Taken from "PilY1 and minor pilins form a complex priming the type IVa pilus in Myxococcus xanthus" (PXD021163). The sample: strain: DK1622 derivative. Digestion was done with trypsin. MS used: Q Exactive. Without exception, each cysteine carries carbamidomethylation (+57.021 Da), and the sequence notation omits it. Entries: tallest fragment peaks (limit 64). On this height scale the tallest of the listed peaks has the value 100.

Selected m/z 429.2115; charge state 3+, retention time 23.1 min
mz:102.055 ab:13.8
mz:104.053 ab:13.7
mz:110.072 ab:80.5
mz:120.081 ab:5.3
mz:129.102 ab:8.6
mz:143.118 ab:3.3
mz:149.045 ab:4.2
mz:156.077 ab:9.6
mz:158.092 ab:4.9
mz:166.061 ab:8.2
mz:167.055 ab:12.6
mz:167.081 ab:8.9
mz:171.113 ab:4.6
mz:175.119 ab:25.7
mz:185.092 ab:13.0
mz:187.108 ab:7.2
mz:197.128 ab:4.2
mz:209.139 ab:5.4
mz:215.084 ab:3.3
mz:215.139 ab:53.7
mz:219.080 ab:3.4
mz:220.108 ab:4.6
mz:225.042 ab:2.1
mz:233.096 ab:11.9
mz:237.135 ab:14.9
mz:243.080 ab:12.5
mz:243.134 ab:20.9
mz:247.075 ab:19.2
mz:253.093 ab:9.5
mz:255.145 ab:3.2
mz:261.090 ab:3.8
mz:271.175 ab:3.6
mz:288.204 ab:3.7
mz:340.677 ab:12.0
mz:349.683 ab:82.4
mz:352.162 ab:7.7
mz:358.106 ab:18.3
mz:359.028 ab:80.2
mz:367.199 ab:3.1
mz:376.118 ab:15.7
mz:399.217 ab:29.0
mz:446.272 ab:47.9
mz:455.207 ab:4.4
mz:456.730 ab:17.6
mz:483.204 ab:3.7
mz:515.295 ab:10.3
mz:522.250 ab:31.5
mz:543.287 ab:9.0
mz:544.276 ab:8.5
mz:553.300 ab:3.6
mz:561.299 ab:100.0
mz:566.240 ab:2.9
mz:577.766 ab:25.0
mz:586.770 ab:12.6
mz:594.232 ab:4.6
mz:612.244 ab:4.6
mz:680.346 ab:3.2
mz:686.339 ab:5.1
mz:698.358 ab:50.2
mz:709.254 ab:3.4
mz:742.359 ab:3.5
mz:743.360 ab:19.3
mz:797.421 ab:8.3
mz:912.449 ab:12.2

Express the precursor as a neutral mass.
Taking the proton mass 1.00728 off the m/z and then multiplying by 3 gives 1284.613 Da.

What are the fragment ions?
102.055	imm. E
104.053	imm. M
110.072	imm. H
158.092	y1-NH3
175.119	y1
209.139	internal VH-CO
215.139	a2
219.080	internal MD-CO
233.096	internal EM-CO
237.135	internal VH
243.080	internal EM-H2O
243.134	b2
247.075	internal MD
253.093	internal HD
261.090	internal EM
271.175	y2-NH3
288.204	y2
340.677	y6-H2O²⁺
349.683	y6²⁺
352.162	internal DVH
358.106	internal EMD-H2O
376.118	internal EMD
399.217	y7²⁺
446.272	y4
456.730	y8²⁺
483.204	internal MDVH
522.250	y9²⁺
543.287	y5-H2O
544.276	y5-NH3
561.299	y5
577.766	y10-H2O²⁺
586.770	y10²⁺
680.346	y6-H2O
698.358	y6
797.421	y7
912.449	y8

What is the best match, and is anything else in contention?
* IEMDVHDGTLR, probability 99%

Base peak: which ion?
Peak m/z 561.299 -> y5: the last 5 residues (DGTLR), charge 1+.